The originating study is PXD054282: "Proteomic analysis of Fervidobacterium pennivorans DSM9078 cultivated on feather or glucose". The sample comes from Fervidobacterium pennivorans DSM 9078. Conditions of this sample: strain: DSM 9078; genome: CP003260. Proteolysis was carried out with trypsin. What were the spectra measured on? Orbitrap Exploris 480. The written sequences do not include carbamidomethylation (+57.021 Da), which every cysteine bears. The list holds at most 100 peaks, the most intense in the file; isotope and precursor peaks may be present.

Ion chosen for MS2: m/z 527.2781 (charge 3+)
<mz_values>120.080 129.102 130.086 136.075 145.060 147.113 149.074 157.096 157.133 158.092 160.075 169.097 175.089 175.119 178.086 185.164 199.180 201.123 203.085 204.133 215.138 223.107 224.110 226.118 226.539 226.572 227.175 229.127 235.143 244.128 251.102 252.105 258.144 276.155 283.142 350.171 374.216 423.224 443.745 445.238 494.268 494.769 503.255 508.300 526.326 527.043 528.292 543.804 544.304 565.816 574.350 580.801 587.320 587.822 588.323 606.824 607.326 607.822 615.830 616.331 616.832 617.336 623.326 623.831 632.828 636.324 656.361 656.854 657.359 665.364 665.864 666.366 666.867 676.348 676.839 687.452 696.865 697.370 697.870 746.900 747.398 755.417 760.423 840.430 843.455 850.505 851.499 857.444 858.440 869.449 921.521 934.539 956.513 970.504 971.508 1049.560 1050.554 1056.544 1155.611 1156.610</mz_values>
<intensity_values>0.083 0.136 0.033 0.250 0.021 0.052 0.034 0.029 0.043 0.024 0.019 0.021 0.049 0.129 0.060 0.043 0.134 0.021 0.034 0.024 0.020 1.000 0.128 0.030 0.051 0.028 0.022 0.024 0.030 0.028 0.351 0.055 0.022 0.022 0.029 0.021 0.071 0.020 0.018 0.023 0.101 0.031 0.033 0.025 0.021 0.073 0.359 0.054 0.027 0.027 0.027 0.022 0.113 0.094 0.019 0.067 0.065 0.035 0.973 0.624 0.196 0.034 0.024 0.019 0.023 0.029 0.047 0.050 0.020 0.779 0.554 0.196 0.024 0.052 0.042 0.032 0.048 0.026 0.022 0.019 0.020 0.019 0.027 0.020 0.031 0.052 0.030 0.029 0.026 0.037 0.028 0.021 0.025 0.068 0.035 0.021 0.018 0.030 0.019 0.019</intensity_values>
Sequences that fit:
- SYVGSVTNRLEGAAR	99%
Mods: none | Elemental formula: C66H110N22O23 | Calculated mass: 1578.8114 Da | Error: +0.7 ppm | Matched intensity: 75% | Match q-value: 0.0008 | Protein: Flagellin (Ferpe_1847, H9UEF4) | Measured neutral mass: 1578.812 Da | Residues whose order the peaks leave open: N8-L10, G12-A14
Fragment ions:
internal-VG-CO	129.10
imm Y	136.08
internal-GS	145.06
internal-VG	157.10
y1-NH3	158.09
y1	175.12
internal-VT	201.12
a2	223.11
a2 13C	224.11
internal-VGS-H2O	226.12
y2-NH3	229.13
internal-VGS	244.13
b2	251.10
b2 13C	252.11
b3	350.17
y4	374.22
y8²⁺	443.75
y9²⁺	494.27
y9²⁺ 13C	494.77
y5	503.26
y10²⁺	543.80
y10²⁺ 13C	544.30
y11²⁺	587.32
y11²⁺ 13C	587.82
y11²⁺ 13C2	588.32
y12-H2O²⁺	606.82
y12-H2O²⁺ 13C	607.33
y12²⁺	615.83
y12²⁺ 13C	616.33
y12²⁺ 13C2	616.83
y12²⁺ 13C3	617.34
y13-H2O²⁺	656.36
y13-NH3²⁺	656.85
y13-NH3²⁺ 13C	657.36
y13²⁺	665.36
y13²⁺ 13C	665.86
y13²⁺ 13C2	666.37
y13²⁺ 13C3	666.87
y14²⁺	746.90
y14²⁺ 13C	747.40
y7-NH3	755.42
y8-NH3	869.45
y9-NH3	970.50
y11-H2O	1155.61
y11-H2O 13C	1156.61
Probable second peptide in the scan: IISSQDAQKLAFEK, charge 3, m/z 526.62; its peaks: y1 147.11, b2 227.18, y2 276.16, y3 423.22, y8 934.54, b9 971.51, y9 1049.56